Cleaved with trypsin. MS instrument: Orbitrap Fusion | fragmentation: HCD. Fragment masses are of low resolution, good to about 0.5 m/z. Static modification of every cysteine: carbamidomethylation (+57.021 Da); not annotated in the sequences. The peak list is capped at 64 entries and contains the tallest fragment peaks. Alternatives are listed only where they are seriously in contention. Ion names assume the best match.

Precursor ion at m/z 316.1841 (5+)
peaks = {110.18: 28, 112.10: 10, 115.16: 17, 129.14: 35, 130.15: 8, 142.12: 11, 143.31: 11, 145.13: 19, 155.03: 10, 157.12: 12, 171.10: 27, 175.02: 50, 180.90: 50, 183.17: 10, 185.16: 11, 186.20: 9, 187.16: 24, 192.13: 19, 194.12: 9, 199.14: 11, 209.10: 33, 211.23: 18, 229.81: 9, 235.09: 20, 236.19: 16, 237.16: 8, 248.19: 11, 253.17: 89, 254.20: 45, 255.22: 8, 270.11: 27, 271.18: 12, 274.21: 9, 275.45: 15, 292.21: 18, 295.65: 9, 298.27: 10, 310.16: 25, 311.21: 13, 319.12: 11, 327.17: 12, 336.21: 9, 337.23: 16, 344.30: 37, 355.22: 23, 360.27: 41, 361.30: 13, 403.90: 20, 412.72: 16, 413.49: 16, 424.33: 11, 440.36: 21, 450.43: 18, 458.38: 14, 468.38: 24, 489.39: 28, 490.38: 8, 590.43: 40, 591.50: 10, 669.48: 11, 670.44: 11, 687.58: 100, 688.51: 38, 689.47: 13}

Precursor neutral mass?
Multiplying (m/z − 1.00728) by 5 gives a neutral mass of 1575.884 Da.

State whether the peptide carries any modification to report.
No, there is none to report.

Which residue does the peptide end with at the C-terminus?
Arginine, symbol R.

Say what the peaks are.
110.18 [H immonium]; 175.02 [y(1)]; 180.90 [y(3)++]; 344.30 [y(6)++]; 360.27 [y(3)]; 361.30 [y(3) isotope]; 412.72 [y(7)++]; 468.38 [b(4)]; 489.39 [y(4)]; 490.38 [y(4) isotope]; 590.43 [y(5)]; 591.50 [y(5) isotope]; 669.48 [y(6)-H2O]; 687.58 [y(6)]; 688.51 [y(6) isotope]

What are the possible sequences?
IRPTITAHPTEGKR
Confidence: confident